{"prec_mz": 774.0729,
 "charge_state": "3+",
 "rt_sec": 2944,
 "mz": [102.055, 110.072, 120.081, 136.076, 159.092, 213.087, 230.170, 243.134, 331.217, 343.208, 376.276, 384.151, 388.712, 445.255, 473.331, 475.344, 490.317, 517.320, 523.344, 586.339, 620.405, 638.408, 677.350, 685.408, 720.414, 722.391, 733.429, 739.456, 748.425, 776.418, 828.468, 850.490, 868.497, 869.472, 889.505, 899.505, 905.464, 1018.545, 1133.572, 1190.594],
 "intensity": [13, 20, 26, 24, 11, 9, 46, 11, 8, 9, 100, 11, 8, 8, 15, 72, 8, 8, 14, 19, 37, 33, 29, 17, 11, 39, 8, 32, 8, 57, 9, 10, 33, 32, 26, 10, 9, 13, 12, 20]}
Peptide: [+229.1629]-TVSC[+57.0215]VLEDGVETYVK[+229.1629]Y
Confidence: 98%
Modified residues: a TMT 6/10/11-plex tag on the N-terminus, carbamidomethylation on C4 and a TMT 6/10/11-plex tag on K15 | Theoretical neutral mass: 2319.2074 Da | Error: -4.5 ppm | Backbone bonds with an ion: 9 of 15 | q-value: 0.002 | From protein: EMILIN-1 (EMILIN1, Q9Y6C2) | Taxon: Homo sapiens
Peaks accounted for:
102.055 E immonium
136.076 Y immonium
230.170 intact tag
331.217 b1
517.320 b3
638.408 y3
677.350 b4
748.425 a5
776.418 b5
889.505 b6
1018.545 b7
1133.572 b8
1190.594 b9

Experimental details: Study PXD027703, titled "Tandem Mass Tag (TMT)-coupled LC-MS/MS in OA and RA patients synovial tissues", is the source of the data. Taxonomy: Homo sapiens. Sample details: run type: fraction series; material: synovial tissue; mixed groups: rheumatoid arthritis pools and osteoarthritis pools; extract: high pH reversed-phase peptide fraction. Proteolysis: trypsin. The instrument in this experiment was Q Exactive; ions were fragmented by HCD.